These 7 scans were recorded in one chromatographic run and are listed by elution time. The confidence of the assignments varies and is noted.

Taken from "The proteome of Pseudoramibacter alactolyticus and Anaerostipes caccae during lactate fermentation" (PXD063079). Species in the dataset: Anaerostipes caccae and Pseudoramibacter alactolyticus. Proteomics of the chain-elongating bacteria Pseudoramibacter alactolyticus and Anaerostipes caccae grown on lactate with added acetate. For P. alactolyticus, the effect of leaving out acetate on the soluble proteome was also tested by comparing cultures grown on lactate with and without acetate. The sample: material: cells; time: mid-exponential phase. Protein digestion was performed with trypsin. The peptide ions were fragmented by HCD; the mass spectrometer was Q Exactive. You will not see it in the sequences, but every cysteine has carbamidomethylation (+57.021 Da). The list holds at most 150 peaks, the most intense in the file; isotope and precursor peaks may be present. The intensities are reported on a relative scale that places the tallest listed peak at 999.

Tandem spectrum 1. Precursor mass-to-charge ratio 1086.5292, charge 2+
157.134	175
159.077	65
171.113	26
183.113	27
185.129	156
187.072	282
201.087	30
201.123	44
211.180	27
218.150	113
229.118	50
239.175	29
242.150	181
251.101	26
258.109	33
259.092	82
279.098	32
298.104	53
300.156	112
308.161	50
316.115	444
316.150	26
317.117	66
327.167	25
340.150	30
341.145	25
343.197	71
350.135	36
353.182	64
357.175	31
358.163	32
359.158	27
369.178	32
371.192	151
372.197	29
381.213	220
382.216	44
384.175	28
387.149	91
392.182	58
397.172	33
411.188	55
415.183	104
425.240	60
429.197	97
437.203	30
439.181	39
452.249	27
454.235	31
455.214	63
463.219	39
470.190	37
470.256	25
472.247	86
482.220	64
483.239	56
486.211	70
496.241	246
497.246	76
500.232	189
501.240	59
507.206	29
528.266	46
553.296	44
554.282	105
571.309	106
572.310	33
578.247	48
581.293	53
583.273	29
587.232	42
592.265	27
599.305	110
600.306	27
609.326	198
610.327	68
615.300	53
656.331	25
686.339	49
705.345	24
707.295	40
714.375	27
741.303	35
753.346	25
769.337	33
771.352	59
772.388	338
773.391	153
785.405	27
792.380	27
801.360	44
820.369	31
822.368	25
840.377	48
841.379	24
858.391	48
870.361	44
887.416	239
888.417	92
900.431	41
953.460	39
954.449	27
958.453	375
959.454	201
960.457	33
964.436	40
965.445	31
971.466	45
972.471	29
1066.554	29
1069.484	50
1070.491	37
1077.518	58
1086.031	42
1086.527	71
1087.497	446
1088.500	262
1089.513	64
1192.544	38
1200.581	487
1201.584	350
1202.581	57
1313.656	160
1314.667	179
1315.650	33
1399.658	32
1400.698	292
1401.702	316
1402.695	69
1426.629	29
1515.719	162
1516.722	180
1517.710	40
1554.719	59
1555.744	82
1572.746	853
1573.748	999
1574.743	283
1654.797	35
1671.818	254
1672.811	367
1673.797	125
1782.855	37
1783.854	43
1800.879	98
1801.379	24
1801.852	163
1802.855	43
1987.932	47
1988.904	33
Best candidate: ALGEEVGDSLLEADYLDYAK picked at isotope +1 (99%)
Matched intensity: 76% | Neutral mass: 2171.044 Da (M+1 peak)
Ion assignments:
  157.134 a2
  159.077 internal GE-CO
  171.113 internal LG
  185.129 b2
  187.072 internal GE
  201.087 internal EA
  201.123 y2-NH3
  218.150 y2
  229.118 internal EV
  242.150 b3
  251.101 internal DY-CO
  259.092 internal EE
  279.098 internal DY
  298.104 internal GEE-H2O
  300.156 internal LGE
  316.115 internal GEE
  316.150 internal DSL
  317.117 internal GEE iso1
  340.150 internal EEV-H2O
  343.197 a4
  350.135 internal ADY
  353.182 b4-H2O
  358.163 internal EEV
  359.158 internal VGDS
  371.192 b4
  372.197 b4 iso1
  381.213 y3
  382.216 y3 iso1
  392.182 internal DYL
  415.183 internal GEEV
  429.197 internal LGEE
  463.219 internal ADYL
  482.220 b5-H2O
  496.241 y4
  497.246 y4 iso1
  500.232 b5
  501.240 b5 iso1
  507.206 internal DYLD
  571.309 a6
  572.310 a6 iso1
  581.293 b6-H2O
  599.305 b6
  600.306 b6 iso1
  609.326 y5
  610.327 y5 iso1
  656.331 b7
  753.346 b8-H2O
  771.352 b8
  772.388 y6
  773.391 y6 iso1
  840.377 b9-H2O
  841.379 b9-H2O iso1
  858.391 b9
  887.416 y7
  888.417 y7 iso1
  953.460 b10-H2O
  958.453 y8
  959.454 y8 iso1
  960.457 y8 iso2
  971.466 b10
  972.471 b10 iso1
  1069.484 y9-H2O
  1070.491 y9-H2O iso1
  1077.518 parent-NH3 2+
  1086.031 parent 2+
  1086.527 parent 2+ iso1
  1200.581 y10
  1201.584 y10 iso1
  1202.581 y10 iso2
  1313.656 y11
  1314.667 y11 iso1
  1399.658 b14
  1400.698 y12
  1401.702 y12 iso1
  1402.695 y12 iso2
  1515.719 y13
  1516.722 y13 iso1
  1572.746 y14
  1573.748 y14 iso1
  1574.743 y14 iso2
  1654.797 y15-NH3
  1671.818 y15
  1672.811 y15 iso1
  1782.855 y16-H2O
  1783.854 y16-H2O iso1

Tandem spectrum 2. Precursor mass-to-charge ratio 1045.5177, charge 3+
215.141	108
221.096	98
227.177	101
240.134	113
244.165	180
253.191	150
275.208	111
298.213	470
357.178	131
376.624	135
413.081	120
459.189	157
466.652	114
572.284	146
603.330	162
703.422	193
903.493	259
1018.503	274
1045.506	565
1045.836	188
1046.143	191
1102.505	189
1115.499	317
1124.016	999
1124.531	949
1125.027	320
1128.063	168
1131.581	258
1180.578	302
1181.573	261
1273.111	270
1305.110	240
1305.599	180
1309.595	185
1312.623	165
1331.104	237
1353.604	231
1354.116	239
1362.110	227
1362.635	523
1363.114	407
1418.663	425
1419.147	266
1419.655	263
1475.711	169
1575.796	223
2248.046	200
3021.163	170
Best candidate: AIIIDTM[Oxidation]IPDCHYGGLTDEVAEWLEKK picked at isotope +1 (90%)
Matched intensity: 31% | Neutral mass: 3133.531 Da (M+1 peak)
Ion assignments:
  275.208 y2
  298.213 b3
  703.422 y5
  903.493 y7
  1115.499 y19-NH3 2+
  1124.016 y19 2+
  1180.578 y20 2+
  1353.604 y23-NH3 2+
  1354.116 y23-NH3 2+ iso1
  1362.110 y23 2+
  1418.663 y24 2+

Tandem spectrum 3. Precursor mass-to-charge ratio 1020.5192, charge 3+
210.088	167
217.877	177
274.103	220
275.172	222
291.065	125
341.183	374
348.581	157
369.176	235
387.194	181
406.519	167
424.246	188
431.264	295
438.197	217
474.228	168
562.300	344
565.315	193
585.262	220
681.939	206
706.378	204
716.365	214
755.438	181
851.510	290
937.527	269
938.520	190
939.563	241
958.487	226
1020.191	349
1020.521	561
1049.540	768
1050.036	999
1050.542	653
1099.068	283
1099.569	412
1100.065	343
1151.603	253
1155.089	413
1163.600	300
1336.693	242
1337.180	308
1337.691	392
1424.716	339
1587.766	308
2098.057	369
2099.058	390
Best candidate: ESGISFIQVPEGVKYGDDTVYIVMGVAGK picked at isotope +1 (70%); alternatively ESGISFIQ[Deamidated]VPEGVKYGDDTVYIVMGVAGK (20%)
Neutral mass: 3058.536 Da (M+1 peak)
Ion assignments for the leading candidate:
  274.103 b3
  275.172 y3
  369.176 b4-H2O
  387.194 b4
  431.264 y5
  474.228 b5
  562.300 y6
  716.365 b7-H2O
  937.527 y9
  1020.191 parent 3+
  1020.521 parent 3+ iso1
  1049.540 y20 2+
  1050.036 y20 2+ iso1
  1050.542 y20 2+ iso2
  1099.068 y21 2+
  1099.569 y21 2+ iso1
  1100.065 y21 2+ iso2
  1336.693 y25 2+
  1424.716 y14
  1587.766 y15
  2098.057 y20
  2099.058 y20 iso1

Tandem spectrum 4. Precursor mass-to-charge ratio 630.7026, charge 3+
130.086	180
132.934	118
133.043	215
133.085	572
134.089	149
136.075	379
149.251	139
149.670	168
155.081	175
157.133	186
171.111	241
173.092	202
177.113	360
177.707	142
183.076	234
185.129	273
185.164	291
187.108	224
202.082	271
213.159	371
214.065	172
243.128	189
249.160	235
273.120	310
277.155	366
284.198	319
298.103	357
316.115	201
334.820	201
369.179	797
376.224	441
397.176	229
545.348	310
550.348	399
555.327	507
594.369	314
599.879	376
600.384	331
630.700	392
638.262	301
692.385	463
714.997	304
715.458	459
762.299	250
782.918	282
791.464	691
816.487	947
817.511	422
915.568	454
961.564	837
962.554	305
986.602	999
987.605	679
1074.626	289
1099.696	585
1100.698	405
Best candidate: EADVYIVIAVTGIIEKR picked at isotope +1 (99%)
Matched intensity: 42% | Neutral mass: 1889.086 Da (M+1 peak)
Ion assignments:
  136.075 imm Y
  173.092 a2
  183.076 b2-H2O
  284.198 internal VIA
  298.103 b3-H2O
  316.115 b3
  376.224 internal VYI
  397.176 b4-H2O
  545.348 y4
  550.348 y10 2+
  599.879 y11 2+
  600.384 y11 2+ iso1
  715.458 y6
  816.487 y7
  915.568 y8
  986.602 y9
  987.605 y9 iso1
  1099.696 y10
  1100.698 y10 iso1

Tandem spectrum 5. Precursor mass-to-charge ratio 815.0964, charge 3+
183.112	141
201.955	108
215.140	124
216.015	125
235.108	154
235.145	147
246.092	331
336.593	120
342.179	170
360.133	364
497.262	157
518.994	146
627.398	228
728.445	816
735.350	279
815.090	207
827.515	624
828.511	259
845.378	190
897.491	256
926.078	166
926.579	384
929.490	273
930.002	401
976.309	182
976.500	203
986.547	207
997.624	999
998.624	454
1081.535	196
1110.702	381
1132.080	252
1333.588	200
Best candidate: MNNLLM[Oxidation]EVENEIAVVTINRPK (90%)
Precursor error: +2.6 ppm | Matched intensity: 61% | Neutral mass: 2442.267 Da | Peptide ends: one end was not made by the enzyme
Ion assignments:
  215.140 internal TI
  246.092 b2
  342.179 internal NNL
  360.133 b3
  627.398 y5
  728.445 y6
  827.515 y7
  897.491 y16-CH4SO 2+
  926.579 y8
  929.490 y16 2+
  997.624 y9
  998.624 y9 iso1
  1110.702 y10
  1333.588 b11

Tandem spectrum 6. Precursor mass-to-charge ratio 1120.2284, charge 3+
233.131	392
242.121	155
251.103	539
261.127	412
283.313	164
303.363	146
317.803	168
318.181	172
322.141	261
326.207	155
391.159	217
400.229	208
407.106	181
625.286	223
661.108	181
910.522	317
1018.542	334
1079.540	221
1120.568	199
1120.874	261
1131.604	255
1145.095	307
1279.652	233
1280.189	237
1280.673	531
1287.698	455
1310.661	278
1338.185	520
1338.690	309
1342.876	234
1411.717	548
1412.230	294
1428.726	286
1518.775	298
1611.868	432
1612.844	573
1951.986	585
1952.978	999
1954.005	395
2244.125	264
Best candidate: SYASQFDGIVSLHPQDPLDYN[Deamidated]VLLSQFFR picked at isotope +1 (65%); alternatively SYASQFDGIVSLHPQDPLDYNVLLSQFFR picked at isotope +2 (20%); alternatively something else (15%)
Neutral mass: 3357.663 Da (M+1 peak)
Ion assignments for the leading candidate:
  251.103 b2
  322.141 b3
  391.159 b4-H2O
  910.522 y7
  1280.189 y22 2+
  1287.698 y10
  1518.775 y26 2+
  1612.844 y13
  1952.978 y16

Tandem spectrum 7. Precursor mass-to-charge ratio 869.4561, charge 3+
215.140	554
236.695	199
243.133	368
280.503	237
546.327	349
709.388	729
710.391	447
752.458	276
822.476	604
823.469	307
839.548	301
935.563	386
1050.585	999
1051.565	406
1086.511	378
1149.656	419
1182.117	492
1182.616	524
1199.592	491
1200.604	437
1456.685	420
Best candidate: IEDTDQERLVEGAVDIIYNTLAK picked at isotope +1 (90%)
Matched intensity: 77% | Neutral mass: 2605.346 Da (M+1 peak)
Ion assignments:
  215.140 a2
  243.133 b2
  546.327 y5
  709.388 y6
  710.391 y6 iso1
  822.476 y7
  935.563 y8
  1050.585 y9
  1149.656 y10
  1182.117 y21 2+
  1182.616 y21 2+ iso1
  1199.592 b10
  1200.604 b10 iso1
  1456.685 b13